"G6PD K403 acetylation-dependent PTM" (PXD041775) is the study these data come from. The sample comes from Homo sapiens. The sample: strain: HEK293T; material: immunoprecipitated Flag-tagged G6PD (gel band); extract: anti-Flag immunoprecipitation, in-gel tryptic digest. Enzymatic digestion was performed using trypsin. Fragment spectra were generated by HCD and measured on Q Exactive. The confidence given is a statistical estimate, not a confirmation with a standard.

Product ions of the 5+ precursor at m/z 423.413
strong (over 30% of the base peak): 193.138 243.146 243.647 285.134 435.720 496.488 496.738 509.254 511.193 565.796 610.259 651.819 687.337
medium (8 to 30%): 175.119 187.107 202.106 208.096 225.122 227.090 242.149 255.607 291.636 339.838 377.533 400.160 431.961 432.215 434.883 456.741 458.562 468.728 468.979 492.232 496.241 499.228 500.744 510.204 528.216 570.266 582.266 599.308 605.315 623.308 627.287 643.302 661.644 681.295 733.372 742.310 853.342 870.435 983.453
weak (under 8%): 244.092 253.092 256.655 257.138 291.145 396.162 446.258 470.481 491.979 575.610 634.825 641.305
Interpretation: LQFHDVAGDIFHQQC[+71.0371]KR, probability 0.70
Fragment annotation: 651.819 (y10++), 509.254 (y7++), 435.720 (y6++), 687.337 (y11++), 565.796 (y8++), 285.134 (FH internal), 623.308 (y9++), 733.372 (y5), 175.119 (y1), 499.228 (FHDV internal), 400.160 (FHD internal), 528.216 (QFHD internal), 605.315 (y4), 870.435 (y6), 377.533 (y8+++), 242.149 (b2), 434.883 (y10+++), 983.453 (b9), 500.744 (y7-NH3++), 643.302 (y10-NH3++), 492.232 (b9++), 225.122 (b2-NH3), 458.562 (y11+++), 339.838 (y7+++), 257.138 (FH-CO internal), 244.092 (AGD internal), 641.305 (b5), 253.092 (HD internal), 575.610 (y14+++)